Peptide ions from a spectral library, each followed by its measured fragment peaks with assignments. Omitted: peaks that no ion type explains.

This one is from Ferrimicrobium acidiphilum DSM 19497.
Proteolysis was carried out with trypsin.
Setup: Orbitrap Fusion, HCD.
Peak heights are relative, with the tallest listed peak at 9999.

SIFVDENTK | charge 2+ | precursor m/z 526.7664
120.081 [1116] [F immonium]
173.129 [7148] [a2]
201.124 [2015] [b2]
219.150 [1219] [int. FV-28]
247.146 [563] [int. FV]
348.193 [887] [b3]
426.710 [1027] [y7^2+]
491.245 [502] [y4]
606.275 [3874] [y5]
705.345 [3313] [y6]
852.412 [9999] [y7]
Estimated confidence: 98%

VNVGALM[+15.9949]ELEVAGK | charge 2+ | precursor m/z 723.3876
186.124 [1985] [a2]
187.107 [327] [y2-17]
197.092 [1180] [b2-17]
204.134 [1427] [y2]
214.118 [9350] [b2]
228.134 [767] [int. VGA]
271.140 [868] [int. NVG]
275.171 [2184] [y3]
313.187 [1041] [b3]
342.177 [887] [int. NVGA]
353.183 [499] [b4-17]
370.209 [434] [b4]
374.240 [1538] [y4]
424.213 [424] [b5-17]
441.246 [375] [b5]
503.276 [1952] [y5]
537.303 [329] [b6-17]
538.783 [351] [y10^2+]
616.365 [1131] [y6]
616.831 [2218] [y12^2+]
684.343 [398] [b7-17]
745.411 [2483] [y7]
828.446 [1391] [y8-64]
892.445 [4594] [y8]
941.528 [1958] [y9-64]
1005.526 [3762] [y9]
1012.569 [695] [y10-64]
1069.587 [4211] [y11-64]
1076.564 [2167] [y10]
1115.570 [450] [y11-18]
1133.584 [9999] [y11]
1168.650 [1041] [y12-64]
1232.648 [2561] [y12]
Estimated confidence: 99%